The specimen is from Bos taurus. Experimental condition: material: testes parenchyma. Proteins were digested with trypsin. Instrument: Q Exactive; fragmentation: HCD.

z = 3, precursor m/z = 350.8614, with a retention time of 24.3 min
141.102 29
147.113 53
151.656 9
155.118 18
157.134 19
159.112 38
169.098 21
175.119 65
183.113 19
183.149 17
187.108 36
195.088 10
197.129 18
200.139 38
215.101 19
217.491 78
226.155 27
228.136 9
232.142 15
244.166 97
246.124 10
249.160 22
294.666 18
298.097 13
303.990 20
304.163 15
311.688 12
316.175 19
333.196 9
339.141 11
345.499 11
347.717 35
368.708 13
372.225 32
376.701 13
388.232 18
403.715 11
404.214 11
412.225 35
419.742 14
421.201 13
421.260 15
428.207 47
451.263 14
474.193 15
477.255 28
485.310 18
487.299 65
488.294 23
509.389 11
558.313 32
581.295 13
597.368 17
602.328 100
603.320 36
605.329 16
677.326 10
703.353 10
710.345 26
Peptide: NLSNHIGAPK (0.99)
Modifications: none | Theoretical neutral mass: 1049.5618 Da | Error: +0.5 ppm | Cleavages seen: 7 of 9 | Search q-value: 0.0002 | Source protein: U3 small nucleolar RNA-associated protein 14 homolog A (UTP14A, Q3T0Q8) | Protein positions: 539-548 | Neutral mass: 1049.562 Da | Order taken from the database: N1-L2, G7-A8
Annotation:
147.113  y1
244.166  y2
372.225  y4
485.310  y5
311.688  y6^2
368.708  y7^2
412.225  y8^2
228.136  b2
404.214  b8^2
226.155  y2-H2O
403.715  y8-NH3^2
200.139  a2
339.141  int(SNH)